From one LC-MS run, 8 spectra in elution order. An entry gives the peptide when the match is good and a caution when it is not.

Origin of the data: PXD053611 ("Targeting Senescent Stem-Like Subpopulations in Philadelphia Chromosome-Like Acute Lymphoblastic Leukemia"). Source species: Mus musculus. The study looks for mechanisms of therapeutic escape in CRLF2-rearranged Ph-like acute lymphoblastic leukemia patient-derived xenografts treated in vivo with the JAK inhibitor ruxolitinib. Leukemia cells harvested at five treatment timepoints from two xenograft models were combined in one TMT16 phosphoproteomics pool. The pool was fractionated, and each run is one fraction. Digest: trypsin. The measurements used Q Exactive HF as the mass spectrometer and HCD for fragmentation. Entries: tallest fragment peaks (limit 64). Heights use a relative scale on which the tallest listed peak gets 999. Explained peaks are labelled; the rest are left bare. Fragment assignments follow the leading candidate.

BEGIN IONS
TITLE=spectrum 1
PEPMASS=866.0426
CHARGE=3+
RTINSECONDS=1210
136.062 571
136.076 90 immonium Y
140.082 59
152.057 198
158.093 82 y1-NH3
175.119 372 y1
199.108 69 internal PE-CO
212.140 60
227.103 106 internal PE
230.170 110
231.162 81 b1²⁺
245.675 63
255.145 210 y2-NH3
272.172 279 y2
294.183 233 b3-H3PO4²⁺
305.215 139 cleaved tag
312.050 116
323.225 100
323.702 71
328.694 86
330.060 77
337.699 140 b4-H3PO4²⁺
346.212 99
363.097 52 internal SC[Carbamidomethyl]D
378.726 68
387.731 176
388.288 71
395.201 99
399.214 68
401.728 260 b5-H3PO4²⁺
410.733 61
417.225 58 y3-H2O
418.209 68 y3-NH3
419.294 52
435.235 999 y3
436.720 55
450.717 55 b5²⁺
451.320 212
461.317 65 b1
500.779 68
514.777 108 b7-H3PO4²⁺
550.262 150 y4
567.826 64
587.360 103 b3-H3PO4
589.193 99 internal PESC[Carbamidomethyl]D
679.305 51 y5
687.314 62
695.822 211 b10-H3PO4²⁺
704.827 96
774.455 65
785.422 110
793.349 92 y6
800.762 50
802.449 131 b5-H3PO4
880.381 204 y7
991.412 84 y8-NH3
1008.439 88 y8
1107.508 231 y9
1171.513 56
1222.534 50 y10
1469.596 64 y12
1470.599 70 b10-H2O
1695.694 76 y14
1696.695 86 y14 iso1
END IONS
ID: [TMTpro]-RGS[Phospho]SQPESC[Carbamidomethyl]DVQSNEDYPR picked at isotope +1 - 95%

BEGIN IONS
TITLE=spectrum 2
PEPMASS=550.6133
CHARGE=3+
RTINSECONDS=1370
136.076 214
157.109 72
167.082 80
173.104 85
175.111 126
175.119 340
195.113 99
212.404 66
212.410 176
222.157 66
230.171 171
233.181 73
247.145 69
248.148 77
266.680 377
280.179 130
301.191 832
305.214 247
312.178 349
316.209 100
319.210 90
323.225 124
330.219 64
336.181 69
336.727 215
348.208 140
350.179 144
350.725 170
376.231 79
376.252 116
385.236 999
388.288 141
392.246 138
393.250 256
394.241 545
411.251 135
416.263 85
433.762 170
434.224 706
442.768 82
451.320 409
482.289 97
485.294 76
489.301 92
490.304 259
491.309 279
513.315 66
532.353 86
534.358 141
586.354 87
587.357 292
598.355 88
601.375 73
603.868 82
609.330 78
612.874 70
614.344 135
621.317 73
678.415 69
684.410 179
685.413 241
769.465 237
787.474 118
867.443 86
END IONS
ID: no reliable match

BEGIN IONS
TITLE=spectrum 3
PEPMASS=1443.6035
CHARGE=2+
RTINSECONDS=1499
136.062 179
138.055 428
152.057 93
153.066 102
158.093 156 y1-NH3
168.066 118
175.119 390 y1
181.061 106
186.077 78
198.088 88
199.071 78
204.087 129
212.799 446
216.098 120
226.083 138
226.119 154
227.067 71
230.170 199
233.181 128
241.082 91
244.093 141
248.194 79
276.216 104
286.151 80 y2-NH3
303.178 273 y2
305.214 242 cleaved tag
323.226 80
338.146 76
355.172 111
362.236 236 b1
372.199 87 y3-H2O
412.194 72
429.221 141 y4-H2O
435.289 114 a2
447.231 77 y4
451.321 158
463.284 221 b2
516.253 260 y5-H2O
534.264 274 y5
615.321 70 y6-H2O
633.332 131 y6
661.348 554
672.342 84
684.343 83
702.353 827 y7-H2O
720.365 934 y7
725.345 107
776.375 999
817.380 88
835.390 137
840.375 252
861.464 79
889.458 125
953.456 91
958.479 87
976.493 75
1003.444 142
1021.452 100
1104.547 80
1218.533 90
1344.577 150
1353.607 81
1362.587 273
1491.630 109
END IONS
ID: [TMTpro]-GTMDDIS[Phospho]Q[Deamidated]EEGSSQGEESVSGSQR picked at isotope +1 - 40%; else [TMTpro]-GTMDDIS[Phospho]QEEGSSQ[Deamidated]GEESVSGSQR picked at isotope +1 - 30%; else [TMTpro]-GTMDDIS[Phospho]QEEGSSQGEESVSGSQR picked at isotope +2 - 10%; else anything else - 20%

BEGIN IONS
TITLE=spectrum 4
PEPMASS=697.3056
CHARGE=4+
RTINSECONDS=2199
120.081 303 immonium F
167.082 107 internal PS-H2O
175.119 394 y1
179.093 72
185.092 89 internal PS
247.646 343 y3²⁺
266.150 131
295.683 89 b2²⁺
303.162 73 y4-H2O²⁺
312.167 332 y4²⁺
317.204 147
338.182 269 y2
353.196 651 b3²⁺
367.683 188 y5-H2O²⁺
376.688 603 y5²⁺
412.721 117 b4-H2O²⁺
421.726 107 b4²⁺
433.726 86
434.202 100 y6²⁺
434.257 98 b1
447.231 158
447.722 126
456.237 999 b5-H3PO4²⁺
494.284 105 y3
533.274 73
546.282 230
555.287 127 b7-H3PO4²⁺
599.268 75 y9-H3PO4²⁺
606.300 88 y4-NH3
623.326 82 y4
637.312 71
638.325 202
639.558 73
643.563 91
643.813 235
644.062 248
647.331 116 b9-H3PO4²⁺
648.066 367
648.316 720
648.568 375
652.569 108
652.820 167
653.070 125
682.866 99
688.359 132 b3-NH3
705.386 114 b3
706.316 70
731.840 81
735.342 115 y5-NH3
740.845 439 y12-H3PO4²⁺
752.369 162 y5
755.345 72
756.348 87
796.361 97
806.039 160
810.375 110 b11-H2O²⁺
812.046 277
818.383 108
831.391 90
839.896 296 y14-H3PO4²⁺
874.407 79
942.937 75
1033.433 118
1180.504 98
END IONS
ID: [TMTpro]-ERDHS[Phospho]PTPSVFNS[Phospho]DEERYR picked at isotope +1 - 95%

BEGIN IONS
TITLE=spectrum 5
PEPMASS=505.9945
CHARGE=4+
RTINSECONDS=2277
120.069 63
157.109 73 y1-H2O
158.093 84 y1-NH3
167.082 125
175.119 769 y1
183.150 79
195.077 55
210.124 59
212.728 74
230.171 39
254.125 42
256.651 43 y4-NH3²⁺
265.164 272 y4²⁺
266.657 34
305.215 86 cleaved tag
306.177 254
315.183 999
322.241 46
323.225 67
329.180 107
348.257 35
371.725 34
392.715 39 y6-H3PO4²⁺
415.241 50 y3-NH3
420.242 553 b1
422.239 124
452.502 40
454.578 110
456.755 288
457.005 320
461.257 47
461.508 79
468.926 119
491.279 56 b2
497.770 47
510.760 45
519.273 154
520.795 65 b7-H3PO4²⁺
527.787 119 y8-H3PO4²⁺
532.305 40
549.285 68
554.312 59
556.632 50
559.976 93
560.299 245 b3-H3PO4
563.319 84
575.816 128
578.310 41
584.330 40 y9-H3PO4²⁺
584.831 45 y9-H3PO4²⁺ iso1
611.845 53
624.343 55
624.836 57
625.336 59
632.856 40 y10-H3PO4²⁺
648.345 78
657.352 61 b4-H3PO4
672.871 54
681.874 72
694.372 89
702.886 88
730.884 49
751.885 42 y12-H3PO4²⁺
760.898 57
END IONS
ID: [TMTpro]-DAS[Phospho]PINRWS[Phospho]PTRR picked at isotope +1 - 98%

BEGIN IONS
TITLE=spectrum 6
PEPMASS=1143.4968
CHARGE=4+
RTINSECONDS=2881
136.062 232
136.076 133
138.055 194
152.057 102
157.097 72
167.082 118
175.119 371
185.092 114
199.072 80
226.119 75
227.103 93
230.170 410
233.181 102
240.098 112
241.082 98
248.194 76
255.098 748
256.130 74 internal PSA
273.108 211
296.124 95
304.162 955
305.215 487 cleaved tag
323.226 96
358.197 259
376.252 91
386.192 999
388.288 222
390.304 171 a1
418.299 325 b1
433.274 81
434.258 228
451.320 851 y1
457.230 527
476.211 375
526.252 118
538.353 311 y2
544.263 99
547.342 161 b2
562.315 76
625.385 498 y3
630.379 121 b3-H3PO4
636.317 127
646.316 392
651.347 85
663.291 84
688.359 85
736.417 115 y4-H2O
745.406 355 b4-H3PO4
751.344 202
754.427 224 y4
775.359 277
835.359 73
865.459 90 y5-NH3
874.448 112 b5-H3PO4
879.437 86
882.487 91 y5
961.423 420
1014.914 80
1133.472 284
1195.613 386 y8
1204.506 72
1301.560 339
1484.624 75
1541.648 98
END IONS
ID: [TMTpro]-IET[Phospho]DEES[Phospho]C[Carbamidomethyl]DNAHGDADQPARDSQPSALPSEQESSK[TMTpro] picked at isotope +2 - 50%; else [TMTpro]-IET[Phospho]DEESC[Carbamidomethyl]DNAHGDADQPARDS[Phospho]QPSALPSEQESSK[TMTpro] picked at isotope +2 - 20%; else [TMTpro]-IET[Phospho]DEESC[Carbamidomethyl]DNAHGDADQPARDSQPS[Phospho]ALPSEQESSK[TMTpro] picked at isotope +2 - 20%

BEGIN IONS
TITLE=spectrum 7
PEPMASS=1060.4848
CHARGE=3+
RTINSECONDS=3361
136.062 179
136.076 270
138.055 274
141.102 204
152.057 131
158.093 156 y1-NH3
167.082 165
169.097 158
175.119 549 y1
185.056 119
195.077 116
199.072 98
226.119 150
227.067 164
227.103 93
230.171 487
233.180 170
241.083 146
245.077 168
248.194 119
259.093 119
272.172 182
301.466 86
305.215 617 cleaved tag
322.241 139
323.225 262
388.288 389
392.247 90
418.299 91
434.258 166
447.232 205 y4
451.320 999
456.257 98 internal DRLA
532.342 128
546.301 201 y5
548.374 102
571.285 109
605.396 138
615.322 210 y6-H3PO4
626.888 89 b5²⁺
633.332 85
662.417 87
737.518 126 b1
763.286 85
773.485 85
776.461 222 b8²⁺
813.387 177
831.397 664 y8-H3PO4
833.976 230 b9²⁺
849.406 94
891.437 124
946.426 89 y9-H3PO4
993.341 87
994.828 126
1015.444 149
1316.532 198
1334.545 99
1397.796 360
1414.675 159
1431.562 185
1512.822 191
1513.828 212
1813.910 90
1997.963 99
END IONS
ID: [TMTpro]-K[TMTpro]FPDRLADDEGDS[Phospho]DSES[Phospho]VGQSR picked at isotope +1 - 45%; else [TMTpro]-K[TMTpro]FPDRLADDEGDS[Phospho]DS[Phospho]ESVGQSR picked at isotope +1 - 45%

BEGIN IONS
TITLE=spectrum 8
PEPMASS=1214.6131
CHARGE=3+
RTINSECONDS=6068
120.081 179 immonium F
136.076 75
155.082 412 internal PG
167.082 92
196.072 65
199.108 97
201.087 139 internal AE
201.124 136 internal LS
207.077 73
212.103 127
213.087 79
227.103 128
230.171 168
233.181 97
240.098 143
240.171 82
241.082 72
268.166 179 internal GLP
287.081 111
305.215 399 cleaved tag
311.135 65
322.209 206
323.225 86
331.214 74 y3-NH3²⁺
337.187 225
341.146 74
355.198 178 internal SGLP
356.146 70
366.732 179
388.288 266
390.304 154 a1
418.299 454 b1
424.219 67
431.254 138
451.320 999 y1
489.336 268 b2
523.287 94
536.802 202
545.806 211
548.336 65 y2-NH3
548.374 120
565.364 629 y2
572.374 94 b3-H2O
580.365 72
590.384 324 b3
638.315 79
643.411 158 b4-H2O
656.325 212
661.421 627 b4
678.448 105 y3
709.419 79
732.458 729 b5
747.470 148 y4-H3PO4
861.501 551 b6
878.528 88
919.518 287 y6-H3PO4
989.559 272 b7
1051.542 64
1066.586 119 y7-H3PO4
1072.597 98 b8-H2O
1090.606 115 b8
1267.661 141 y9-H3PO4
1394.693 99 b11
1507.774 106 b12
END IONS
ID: [TMTpro]-LATAAEQTC[Carbamidomethyl]SGLPGLSSVDISNFGDS[Phospho]INK[TMTpro] picked at isotope +1 - 99%